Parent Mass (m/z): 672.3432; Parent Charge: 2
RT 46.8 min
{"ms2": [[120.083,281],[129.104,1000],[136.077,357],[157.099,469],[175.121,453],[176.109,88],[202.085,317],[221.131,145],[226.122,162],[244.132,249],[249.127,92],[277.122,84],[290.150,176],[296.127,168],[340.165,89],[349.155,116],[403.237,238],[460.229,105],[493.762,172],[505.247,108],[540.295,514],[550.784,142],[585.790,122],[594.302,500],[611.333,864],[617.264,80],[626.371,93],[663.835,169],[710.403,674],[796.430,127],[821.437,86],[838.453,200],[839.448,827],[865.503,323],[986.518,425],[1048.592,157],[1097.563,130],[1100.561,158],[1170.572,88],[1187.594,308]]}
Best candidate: GVSNFEVAHLDR, very high, 99%
Modifications: none | Molecular formula: C58H90N18O19 | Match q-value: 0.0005 | Protein match: Aldo/keto reductase (KII88_06155, A0AB35FZS0) | Position in protein: 140-151 | Protein's organism: Leuconostoc gelidum | Termini: one end was not made by the enzyme
Peak annotations: F immonium at 120.08 | a2 at 129.10 | b2 at 157.10 | y1 at 175.12 | int SN at 202.09 | b3-18 at 226.12 | b3 at 244.13 | int FE-28 at 249.13 | int FE at 277.12 | y2 at 290.15 | b4-18 at 340.17 | int SNF at 349.16 | y3 at 403.24 | y8^2 at 493.76 | b5 at 505.25 | y4 at 540.30 | y9^2 at 550.78 | y10-17^2 at 585.79 | y10^2 at 594.30 | y5 at 611.33 | b6-17 at 617.26 | precursor-17^2 at 663.84 | y6 at 710.40 | y7-18 at 821.44 | y7 at 839.45 | y8 at 986.52 | y9 at 1100.56 | y10-17 at 1170.57 | y10 at 1187.59

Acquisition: Conditions of this sample: material: bacterial cells; medium: meat simulation medium; time: exponential growth phase. The proteins had been digested by trypsin. Measured on Q Exactive HF-X (HCD).